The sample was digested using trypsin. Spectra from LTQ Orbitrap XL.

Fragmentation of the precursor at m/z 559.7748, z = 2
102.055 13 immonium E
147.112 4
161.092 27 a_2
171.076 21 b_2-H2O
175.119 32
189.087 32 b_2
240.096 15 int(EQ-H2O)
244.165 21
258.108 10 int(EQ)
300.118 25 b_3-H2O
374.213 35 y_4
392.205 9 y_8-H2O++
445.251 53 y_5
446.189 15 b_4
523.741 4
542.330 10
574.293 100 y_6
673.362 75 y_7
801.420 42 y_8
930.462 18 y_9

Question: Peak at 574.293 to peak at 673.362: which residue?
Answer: Subtraction gives 99.069, which matches the residue mass of valine (V) (99.068).

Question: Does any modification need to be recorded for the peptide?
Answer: Modifications to report: none.

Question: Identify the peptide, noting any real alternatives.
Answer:
1. TSEQVEAGARA (99%)